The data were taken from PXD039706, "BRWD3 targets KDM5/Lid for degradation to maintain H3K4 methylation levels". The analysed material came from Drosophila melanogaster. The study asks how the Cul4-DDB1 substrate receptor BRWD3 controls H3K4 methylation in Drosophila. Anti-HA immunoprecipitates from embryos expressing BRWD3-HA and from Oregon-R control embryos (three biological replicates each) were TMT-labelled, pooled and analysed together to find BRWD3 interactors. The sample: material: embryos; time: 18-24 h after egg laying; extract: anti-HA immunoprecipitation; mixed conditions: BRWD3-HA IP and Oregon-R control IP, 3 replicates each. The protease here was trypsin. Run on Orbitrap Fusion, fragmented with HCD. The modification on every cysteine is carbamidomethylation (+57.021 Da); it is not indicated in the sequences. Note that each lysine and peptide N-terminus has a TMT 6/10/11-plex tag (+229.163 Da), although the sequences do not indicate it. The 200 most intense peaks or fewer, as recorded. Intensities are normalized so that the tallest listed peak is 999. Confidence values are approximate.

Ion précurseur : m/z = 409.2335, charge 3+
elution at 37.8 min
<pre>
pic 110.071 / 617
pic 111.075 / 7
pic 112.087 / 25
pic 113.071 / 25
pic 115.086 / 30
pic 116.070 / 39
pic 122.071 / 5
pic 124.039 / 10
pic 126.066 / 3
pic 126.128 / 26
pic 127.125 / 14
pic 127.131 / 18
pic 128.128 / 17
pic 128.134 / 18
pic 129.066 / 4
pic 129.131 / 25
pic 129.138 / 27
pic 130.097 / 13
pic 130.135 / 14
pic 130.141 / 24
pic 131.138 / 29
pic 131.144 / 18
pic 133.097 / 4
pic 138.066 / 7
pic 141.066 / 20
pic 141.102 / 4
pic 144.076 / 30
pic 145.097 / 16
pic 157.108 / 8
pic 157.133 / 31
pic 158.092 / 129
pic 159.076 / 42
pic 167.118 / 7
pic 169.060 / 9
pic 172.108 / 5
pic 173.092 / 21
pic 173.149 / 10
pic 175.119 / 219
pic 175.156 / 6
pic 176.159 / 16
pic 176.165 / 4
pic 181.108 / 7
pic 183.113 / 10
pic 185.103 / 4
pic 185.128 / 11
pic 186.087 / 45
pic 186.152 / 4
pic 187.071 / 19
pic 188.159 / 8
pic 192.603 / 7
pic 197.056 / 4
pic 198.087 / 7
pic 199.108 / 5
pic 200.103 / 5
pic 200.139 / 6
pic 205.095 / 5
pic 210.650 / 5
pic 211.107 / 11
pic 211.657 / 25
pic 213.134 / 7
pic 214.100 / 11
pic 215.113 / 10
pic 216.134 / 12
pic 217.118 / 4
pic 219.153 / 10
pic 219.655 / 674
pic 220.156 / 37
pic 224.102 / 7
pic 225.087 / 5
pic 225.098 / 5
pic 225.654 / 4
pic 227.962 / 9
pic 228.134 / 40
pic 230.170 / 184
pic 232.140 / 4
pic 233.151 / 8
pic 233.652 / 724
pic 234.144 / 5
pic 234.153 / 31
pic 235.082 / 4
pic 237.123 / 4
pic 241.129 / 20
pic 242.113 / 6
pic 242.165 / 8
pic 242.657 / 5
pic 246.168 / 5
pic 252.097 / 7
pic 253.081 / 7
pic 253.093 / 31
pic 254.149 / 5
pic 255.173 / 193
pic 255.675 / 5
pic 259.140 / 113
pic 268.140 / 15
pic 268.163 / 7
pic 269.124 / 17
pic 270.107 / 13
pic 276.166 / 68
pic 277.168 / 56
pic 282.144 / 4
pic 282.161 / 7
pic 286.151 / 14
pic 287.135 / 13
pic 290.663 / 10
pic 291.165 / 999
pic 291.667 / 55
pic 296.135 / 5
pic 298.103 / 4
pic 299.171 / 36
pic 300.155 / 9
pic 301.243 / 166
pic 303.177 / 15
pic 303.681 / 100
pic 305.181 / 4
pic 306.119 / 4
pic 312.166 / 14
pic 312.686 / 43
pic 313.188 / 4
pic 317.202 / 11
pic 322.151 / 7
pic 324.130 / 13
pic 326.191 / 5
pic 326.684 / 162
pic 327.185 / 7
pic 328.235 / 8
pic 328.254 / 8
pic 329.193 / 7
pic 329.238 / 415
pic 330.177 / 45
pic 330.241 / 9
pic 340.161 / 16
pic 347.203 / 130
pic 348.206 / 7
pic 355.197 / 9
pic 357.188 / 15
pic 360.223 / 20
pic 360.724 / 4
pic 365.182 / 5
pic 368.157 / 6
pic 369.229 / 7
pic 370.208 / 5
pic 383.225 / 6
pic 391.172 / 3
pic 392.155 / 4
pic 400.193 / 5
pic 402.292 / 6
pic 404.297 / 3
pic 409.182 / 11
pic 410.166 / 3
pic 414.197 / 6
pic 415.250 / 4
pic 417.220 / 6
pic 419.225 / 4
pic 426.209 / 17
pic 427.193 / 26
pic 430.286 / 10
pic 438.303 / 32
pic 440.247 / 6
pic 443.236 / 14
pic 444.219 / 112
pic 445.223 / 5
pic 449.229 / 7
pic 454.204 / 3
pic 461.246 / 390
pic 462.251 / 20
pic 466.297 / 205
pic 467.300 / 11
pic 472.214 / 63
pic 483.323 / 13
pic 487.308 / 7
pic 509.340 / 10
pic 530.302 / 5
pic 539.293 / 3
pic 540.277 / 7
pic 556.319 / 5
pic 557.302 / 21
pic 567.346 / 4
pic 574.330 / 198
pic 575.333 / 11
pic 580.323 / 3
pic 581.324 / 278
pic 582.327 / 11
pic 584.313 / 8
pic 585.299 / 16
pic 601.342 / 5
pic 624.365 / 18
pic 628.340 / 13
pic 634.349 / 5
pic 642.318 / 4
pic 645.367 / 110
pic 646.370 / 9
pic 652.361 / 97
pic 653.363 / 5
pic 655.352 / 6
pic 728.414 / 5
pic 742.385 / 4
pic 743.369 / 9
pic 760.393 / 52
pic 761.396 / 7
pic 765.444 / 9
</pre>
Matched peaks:
y1+ +R 175.119
y2+ +T 276.166
y3+ +A 347.203
y4+ +N 461.246
y5+ +L 574.330
y6+ +A 645.367
y7+ +D 760.393
y8++ +H 449.229
b1+ +V 329.238
b2+ +H 466.297
b2++ 233.652
b3+ +D 581.324
b3++ 291.165
b4+ +A 652.361
b4++ 326.684
b5+ +L 765.444
b5++ 383.225
b6++ +N 440.247
y1-H2O+ 157.108
y1-NH3+ 158.092
y2-NH3+ 259.140
y3-H2O+ 329.193
y3-NH3+ 330.177
y4-H2O+ 443.236
y4-NH3+ 444.219
y5-H2O+ 556.319
y5-NH3+ 557.302
y6-NH3+ 628.340
y7-H2O+ 742.385
y7-NH3+ 743.369
b3-H2O++ 282.161
b4-H2O+ 634.349
a1+ 301.243
a2+ 438.303
a4+ 624.365
int(AT-CO) 145.097
int(AL-CO) 157.133
int(DA-CO) 159.076
int(AT) 173.092
int(AL) 185.128
int(NA) 186.087
int(DA) 187.071
int(LN-CO) 200.139
int(HD-CO) 225.098
int(LN) 228.134
int(HD) 253.093
int(NAT-H2O) 269.124
int(NAT) 287.135
int(ALN) 299.171
int(DAL) 300.155
int(HDA) 324.130
int(ALNA) 370.208
int(DALN) 414.197
imm. H 110.071
imm. R-NH3 112.087
intact tag 230.170
reporter ion 126.128
reporter ion 127.125
reporter ion 127.131
reporter ion 128.128
reporter ion 128.134
reporter ion 129.131
reporter ion 129.138
reporter ion 130.135
reporter ion 130.141
reporter ion 131.138
reporter ion 131.144
imm. H iso1 111.075
b2++ iso1 234.153
b3++ iso1 291.667
b4++ iso1 327.185
b1+ iso1 330.241
y3+ iso1 348.206
y4-NH3+ iso1 445.223
y4+ iso1 462.251
b2+ iso1 467.300
y5+ iso1 575.333
b3+ iso1 582.327
y6+ iso1 646.370
b4+ iso1 653.363
y7+ iso1 761.396
Rank 1: VHDALNATR (confident)
Molecular formula: C49[13C]4H89N16[15N]O16; Calculated mass: 1224.6778 Da; Precursor error: +0.7 ppm; Explained intensity: 75%; Bond coverage: 8 of 8; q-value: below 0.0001; Protein: Heat shock protein 60A (Hsp60A, O02649); Protein's organism: Drosophila melanogaster